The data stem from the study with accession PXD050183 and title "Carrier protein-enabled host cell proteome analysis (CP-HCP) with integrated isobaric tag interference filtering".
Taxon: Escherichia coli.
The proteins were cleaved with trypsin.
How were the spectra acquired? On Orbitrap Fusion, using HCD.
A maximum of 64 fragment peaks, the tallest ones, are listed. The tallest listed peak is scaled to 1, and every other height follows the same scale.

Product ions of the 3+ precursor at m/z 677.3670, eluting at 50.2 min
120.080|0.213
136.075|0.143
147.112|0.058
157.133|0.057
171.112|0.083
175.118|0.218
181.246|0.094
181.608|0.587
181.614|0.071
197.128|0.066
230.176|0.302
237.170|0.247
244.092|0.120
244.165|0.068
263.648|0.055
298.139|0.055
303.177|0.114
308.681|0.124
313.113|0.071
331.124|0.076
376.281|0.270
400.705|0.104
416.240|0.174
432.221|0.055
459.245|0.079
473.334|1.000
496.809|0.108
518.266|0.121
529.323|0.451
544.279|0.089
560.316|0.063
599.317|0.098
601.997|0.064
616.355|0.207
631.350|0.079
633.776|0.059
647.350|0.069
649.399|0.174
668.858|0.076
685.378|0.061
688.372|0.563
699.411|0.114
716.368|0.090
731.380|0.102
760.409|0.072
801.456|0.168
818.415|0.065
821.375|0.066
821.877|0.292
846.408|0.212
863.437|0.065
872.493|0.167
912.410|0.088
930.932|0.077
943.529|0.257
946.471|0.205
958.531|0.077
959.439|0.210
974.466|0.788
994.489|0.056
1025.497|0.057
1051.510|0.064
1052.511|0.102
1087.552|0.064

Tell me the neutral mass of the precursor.
Neutral mass: 2029.079 Da; formula: (m/z − 1.00728) × 3.

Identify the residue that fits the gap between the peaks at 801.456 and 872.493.
Peak-to-peak difference 71.037; matches alanine (A), residue mass 71.037.

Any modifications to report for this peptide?
Yes. What should be reported: a TMT 6/10/11-plex tag on the N-terminus and formylation on S5.

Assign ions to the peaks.
175.118 is y_1 +R | 303.177 is y_2 +Q | 518.266 is y_4 +TN | 631.350 is y_5 +I | 688.372 is y_6 +G | 801.456 is y_7 +I | 872.493 is y_8 +A | 943.529 is y_9 +A | 529.323 is b_3 +[+229.1629]-ADI | 616.355 is b_4 +S | 731.380 is b_5 +S[+27.9949] | 846.408 is b_6 +D | 974.466 is b_7 +Q | 1087.552 is b_8 +I | 946.471 is a_7

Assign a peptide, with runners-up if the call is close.
[+229.1629]-ADISS[+27.9949]DQIAAIGITNQR (0.85); else none of these (0.15)